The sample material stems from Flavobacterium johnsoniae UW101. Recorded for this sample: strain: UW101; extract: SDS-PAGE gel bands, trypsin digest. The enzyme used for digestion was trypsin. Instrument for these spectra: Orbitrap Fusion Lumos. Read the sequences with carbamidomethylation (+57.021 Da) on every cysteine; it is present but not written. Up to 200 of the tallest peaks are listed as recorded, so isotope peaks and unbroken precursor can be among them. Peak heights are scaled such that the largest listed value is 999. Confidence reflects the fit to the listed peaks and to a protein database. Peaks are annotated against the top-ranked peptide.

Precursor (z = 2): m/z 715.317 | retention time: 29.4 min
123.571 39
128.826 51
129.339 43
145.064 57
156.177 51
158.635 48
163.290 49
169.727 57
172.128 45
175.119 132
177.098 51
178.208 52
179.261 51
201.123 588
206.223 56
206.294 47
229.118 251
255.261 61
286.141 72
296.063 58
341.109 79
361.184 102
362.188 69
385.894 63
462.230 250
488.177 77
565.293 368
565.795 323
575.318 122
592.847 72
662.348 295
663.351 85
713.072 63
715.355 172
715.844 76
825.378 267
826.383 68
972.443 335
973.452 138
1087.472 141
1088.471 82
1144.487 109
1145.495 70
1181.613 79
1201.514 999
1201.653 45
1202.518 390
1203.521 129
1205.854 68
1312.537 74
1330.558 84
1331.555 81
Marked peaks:
- 175.119: y1
- 361.184: y3
- 462.230: y4
- 575.318: y5
- 662.348: y6
- 825.378: y7
- 972.443: y8
- 1087.472: y9
- 1144.487: y10
- 1201.514: y11
- 1330.558: y12
- 229.118: b2
- 286.141: b3
- 1312.537: y12-18
- 201.123: a2
- 663.351: y6+i
- 826.383: y7+i
- 973.452: y8+i
- 1088.471: y9+i
- 1145.495: y10+i
- 1202.518: y11+i
- 1203.521: y11+2i
- 1331.555: y12+i
Match: VEGGDFM(diox)SITGER, probability 0.90
Mods: dioxidation on M7; Formula: C58H92N16O24S; Bond coverage: 11 of 12; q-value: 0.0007; From protein: Uncharacterized protein (Fjoh_2059, A5FI83); Location: 1376-1388; Protein's organism: Flavobacterium johnsoniae; Order taken from the database: G11-E12